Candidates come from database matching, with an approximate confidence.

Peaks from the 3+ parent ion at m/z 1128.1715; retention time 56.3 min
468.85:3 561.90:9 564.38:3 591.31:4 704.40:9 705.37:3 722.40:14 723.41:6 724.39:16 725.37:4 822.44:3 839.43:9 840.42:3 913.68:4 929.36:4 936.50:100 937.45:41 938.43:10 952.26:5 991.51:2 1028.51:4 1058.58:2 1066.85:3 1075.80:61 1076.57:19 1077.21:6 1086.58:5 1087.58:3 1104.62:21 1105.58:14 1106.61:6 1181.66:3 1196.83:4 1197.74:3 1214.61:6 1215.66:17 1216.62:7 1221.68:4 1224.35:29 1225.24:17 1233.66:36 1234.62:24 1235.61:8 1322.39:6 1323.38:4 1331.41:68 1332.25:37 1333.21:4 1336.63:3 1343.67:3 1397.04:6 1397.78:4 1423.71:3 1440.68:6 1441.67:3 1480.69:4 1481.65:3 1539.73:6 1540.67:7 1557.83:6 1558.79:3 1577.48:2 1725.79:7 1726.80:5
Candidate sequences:
1) LIGGSYMPGDIEPNLC[Carbamidomethyl]NAGSDVWPDC[Carbamidomethyl]QGFGR 99%
Modified residues: carbamidomethylation on C16 and carbamidomethylation on C26
Backbone bonds with an ion: 15 of 30
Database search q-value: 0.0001
Protein: SRCR domain-containing protein (CHLRE_10g458800v5, A8I0W3)
Residues: 289-319
Observed mass: 3381.493 Da
Stretches of unproven order: L1-Y6, P8-D10, P13-L15, C16-A18, Q27-R31
Peak assignments: 564.38 (y5), 724.39 (y6), 839.43 (y7), 936.50 (y8), 468.85 (y8++), 561.90 (y9++), 1221.68 (y10), 1336.63 (y11), 1423.71 (y12), 1480.69 (y13), 913.68 (y16++), 1075.80 (y19++), 1196.83 (y21++), 1331.41 (y24++), 591.31 (b6), 722.40 (b7), 991.51 (b10), 1104.62 (b11), 1233.66 (b12), 1557.83 (b15), 952.26 (b18++), 1224.35 (b23++), 822.44 (y7-NH3), 704.40 (b7-H2O), 1086.58 (b11-H2O), 1215.66 (b12-H2O), 705.37 (b7-H2O M+1), 723.41 (b7 M+1), 725.37 (y6 M+1), 840.42 (y7 M+1), 937.45 (y8 M+1), 1087.58 (b11-H2O M+1), 1105.58 (b11 M+1), 1216.62 (b12-H2O M+1), 1234.62 (b12 M+1), 1481.65 (y13 M+1), 1558.79 (b15 M+1)

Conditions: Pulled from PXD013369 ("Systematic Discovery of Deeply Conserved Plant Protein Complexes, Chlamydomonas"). The specimen is from Chlamydomonas reinhardtii. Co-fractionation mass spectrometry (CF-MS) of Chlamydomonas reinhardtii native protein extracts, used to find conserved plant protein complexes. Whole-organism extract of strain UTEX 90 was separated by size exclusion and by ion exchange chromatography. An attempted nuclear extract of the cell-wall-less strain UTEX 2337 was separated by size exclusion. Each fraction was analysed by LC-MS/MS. The sample: run type: fraction series; material: whole cells; fraction: 50. Protein digestion was performed with trypsin. Fragmentation method: CID. Fragment masses are of low resolution, good to about 0.5 m/z.